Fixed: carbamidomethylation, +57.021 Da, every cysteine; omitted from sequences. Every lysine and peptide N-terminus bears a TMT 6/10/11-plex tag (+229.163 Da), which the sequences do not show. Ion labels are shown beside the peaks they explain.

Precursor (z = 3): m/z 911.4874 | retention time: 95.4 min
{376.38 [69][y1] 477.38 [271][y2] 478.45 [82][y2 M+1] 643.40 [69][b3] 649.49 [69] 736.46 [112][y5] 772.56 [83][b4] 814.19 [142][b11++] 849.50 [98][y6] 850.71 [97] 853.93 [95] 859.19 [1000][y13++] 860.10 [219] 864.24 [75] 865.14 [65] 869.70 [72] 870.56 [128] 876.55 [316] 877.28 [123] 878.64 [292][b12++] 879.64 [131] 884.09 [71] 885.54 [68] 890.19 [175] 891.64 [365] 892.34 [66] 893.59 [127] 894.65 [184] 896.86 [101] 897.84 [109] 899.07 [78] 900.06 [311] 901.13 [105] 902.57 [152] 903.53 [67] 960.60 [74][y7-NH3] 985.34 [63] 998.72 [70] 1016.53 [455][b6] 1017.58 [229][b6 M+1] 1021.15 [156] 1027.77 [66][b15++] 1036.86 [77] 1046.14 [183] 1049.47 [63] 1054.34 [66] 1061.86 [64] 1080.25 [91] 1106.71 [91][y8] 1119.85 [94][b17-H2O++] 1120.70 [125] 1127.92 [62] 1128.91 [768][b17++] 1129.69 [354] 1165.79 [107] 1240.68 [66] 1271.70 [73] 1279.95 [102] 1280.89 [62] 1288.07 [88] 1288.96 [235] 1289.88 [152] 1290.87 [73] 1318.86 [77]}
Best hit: RQEEEDLLRVEEQLGSDTK, 0.99
Modified residues: only the fixed ones | Theoretical neutral mass: 2731.4394 Da | Mass error: +0.4 ppm | Matched intensity: 41% | Source protein: Isoform 4 of Inhibitor of nuclear factor kappa-B kinase-interacting protein (IKBIP, Q70UQ0-4) | Location: 218-236 | Organism: Homo sapiens | Order taken from the database: R1-E3, E5-D6, L7-E11, S16-D17

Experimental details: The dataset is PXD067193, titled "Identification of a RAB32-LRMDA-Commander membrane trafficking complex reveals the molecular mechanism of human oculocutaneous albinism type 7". The biological material was derived from Homo sapiens. Experimental condition: material: GFP-trap pulldown from cultured cells; treatment: GFP-trap pull-down; method: TMT 10plex, high-pH fractionated, SPS-MS3, Proteome Discoverer result file. Enzyme used for proteolysis: trypsin. Fragmented using CID. Fragment m/z values are accurate only to about 0.5.